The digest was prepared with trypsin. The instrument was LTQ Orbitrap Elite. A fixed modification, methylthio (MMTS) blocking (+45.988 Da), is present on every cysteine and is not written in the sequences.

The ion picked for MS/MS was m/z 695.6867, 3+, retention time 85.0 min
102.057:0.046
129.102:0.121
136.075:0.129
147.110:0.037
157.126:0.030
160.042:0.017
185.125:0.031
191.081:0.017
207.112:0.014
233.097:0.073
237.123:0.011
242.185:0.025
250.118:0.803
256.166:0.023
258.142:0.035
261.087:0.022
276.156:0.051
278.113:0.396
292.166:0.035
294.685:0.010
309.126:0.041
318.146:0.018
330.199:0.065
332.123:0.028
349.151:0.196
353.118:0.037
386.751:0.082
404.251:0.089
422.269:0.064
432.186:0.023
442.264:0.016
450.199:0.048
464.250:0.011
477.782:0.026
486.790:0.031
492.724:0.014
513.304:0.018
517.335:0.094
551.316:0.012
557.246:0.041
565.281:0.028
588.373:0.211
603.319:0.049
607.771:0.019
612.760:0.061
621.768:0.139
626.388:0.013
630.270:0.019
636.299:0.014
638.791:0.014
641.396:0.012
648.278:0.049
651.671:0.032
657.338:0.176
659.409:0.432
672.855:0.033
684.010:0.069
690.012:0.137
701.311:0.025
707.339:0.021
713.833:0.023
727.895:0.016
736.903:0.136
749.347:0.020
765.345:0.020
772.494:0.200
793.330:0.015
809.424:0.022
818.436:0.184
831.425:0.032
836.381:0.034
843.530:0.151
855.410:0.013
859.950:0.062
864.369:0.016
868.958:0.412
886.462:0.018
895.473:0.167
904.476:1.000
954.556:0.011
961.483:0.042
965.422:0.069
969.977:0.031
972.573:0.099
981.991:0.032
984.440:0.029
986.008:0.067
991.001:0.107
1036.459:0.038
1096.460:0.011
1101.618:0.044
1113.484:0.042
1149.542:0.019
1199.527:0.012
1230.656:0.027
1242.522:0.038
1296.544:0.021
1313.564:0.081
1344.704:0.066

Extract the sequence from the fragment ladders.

The precursor ion at m/z 695.6867 carries charge 3+, so its neutral mass is 2084.038 Da.

Stepping through the y ions from the C-terminus, beginning from water plus a proton (19.018):
y2 276.156: +257.138 = maybe E + K, or R + T; order not shown
y3 404.251: +128.095 = K
y4 517.335: +113.084 = L/I
y5 588.373: +71.038 = A
y6 659.409: +71.036 = A
y7 772.494: +113.085 = L/I
y8 843.530: +71.036 = A
y9 972.573: +129.043 = E
y10 1101.618: +129.045 = E
y11 1230.656: +129.038 = E
y12 1344.704: +114.048 = N
Gap from the last y ion to MH+: 740.34 = a gap, left open

b-ion ladder, read starting at the N-terminus, from a single proton (1.007):
b2 278.113: +277.106 = maybe C(+45.99) + K, or N + Y; order not shown
b3 349.151: +71.038 = A
b4 450.199: +101.048 = T
b? 984.440: +534.241 = a gap, left open
b? 1113.484: +129.044 = E
b? 1242.522: +129.038 = E
b? 1313.564: +71.042 = A

Between the cleavages of b 450.199 and y 1344.704, by the precursor mass: 291.15 = maybe K + Y; order not shown

These steps get as far as <277.106>AT<291.15>NEEEALAALK<257.138>, leaving the gaps open. Any L could be I.

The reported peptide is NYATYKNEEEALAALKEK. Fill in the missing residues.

- NY: calculated 277.106, observed 277.106
- YK: calculated 291.158, observed 291.15
- EK: calculated 257.138, observed 257.138
Peptide mass: 2084.043 Da (calculated).

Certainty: 99%
Explained peaks: 102.057 -> imm E; 129.102 -> y1-H2O; 136.075 -> imm Y; 242.185 -> int LK; 250.118 -> a2; 256.166 -> int ALA; 258.142 -> y2-H2O; 261.087 -> b2-NH3; 276.156 -> y2; 278.113 -> b2; 292.166 -> int YK; 332.123 -> b3-NH3; 349.151 -> b3; 386.751 -> y7(2+); 404.251 -> y3; 422.269 -> y8(2+); 432.186 -> b4-H2O; 442.264 -> int ALKE; 450.199 -> b4; 464.250 -> int ATYK; 477.782 -> y9-H2O(2+); 486.790 -> y9(2+); 492.724 -> b8(2+); 517.335 -> y4; 551.316 -> y10(2+); 557.246 -> b9(2+); 588.373 -> y5; 603.319 -> y16(3+); 612.760 -> b10-H2O(2+); 621.768 -> b10(2+); 641.396 -> y6-H2O; 648.278 -> b11-H2O(2+); 659.409 -> y6; 672.855 -> y12(2+); 690.012 -> precursor-NH3(3+); 713.833 -> b12(2+); 727.895 -> y13-H2O(2+); 736.903 -> y13(2+); 749.347 -> b13(2+); 772.494 -> y7; 809.424 -> y14-H2O(2+); 818.436 -> y14(2+); 843.530 -> y8; 859.950 -> y15-H2O(2+); 868.958 -> y15(2+); 895.473 -> y16-H2O(2+); 904.476 -> y16(2+); 954.556 -> y9-H2O; 969.977 -> b17(2+); 972.573 -> y9; 984.440 -> b8; 986.008 -> y17(2+); 1096.460 -> b9-NH3; 1101.618 -> y10; 1113.484 -> b9; 1230.656 -> y11; 1242.522 -> b10; 1296.544 -> b11-NH3; 1313.564 -> b11; 1344.704 -> y12